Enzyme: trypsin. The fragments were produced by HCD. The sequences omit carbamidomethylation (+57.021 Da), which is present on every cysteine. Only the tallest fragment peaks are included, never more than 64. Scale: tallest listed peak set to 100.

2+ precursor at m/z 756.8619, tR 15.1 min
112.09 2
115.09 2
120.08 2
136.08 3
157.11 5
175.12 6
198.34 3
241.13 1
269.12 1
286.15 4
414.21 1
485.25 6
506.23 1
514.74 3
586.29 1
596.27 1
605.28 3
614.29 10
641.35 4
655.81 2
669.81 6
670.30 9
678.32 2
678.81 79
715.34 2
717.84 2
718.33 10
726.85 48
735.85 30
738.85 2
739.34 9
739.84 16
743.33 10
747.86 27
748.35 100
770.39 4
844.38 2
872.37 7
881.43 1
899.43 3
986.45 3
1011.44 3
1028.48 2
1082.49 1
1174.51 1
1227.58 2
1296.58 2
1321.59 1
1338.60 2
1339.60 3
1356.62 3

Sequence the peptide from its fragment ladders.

Since the precursor at m/z 756.8619 has charge 2+, its neutral mass is 1511.709 Da.

Take water plus a proton (19.018) as the start and read the y series from the C-terminus:
y1 175.12: +156.10 = R
y? 641.35: +466.23 = an unassigned stretch
y? 770.39: +129.04 = E
y? 899.43: +129.04 = E
y? 1227.58: +328.15 = an unassigned stretch
y? 1356.62: +129.04 = E
From the final y ion to the whole peptide (MH+): 156.10 = R

The b series goes from the N-terminus, and its starting value is a proton (1.007):
b2 286.15: +285.14 = a gap consistent with E + R, or V + W
b3 414.21: +128.06 = Q
b4 485.25: +71.04 = A
b5 614.29: +129.04 = E
b6 743.33: +129.04 = E
b7 872.37: +129.04 = E
b8 1028.48: +156.11 = R
b10 1338.60: +310.12 = a gap consistent with F + Y
MH+ - H2O - last b ion: 156.11 = R

The steps fix REQAEEER[310.12]R, where a mass stands for residues that they leave open.

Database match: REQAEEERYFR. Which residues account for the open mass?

YF accounts for the 310.12 gap (calc. 310.132).
The peptide's calculated mass is 1511.712 Da.

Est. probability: 99%
What each peak is: {"112.09": "immonium R-NH3", "120.08": "immonium F", "136.08": "immonium Y", "157.11": "y1-H2O", "175.12": "y1", "269.12": "b2-NH3", "286.15": "b2", "414.21": "b3", "485.25": "b4", "506.23": "b8-NH3²⁺", "514.74": "b8²⁺", "586.29": "a5", "596.27": "b9²⁺", "605.28": "y9-H2O²⁺", "614.29": "b5", "641.35": "y4", "669.81": "b10²⁺", "670.30": "y10-NH3²⁺", "678.81": "y10²⁺", "715.34": "a6", "743.33": "b6", "747.86": "prec-H2O²⁺", "748.35": "prec-NH3²⁺", "770.39": "y5", "844.38": "a7", "872.37": "b7", "881.43": "y6-H2O", "899.43": "y6", "1011.44": "b8-NH3", "1028.48": "b8", "1082.49": "y8-NH3", "1174.51": "b9-NH3", "1227.58": "y9", "1321.59": "b10-NH3", "1338.60": "b10", "1339.60": "y10-NH3", "1356.62": "y10"}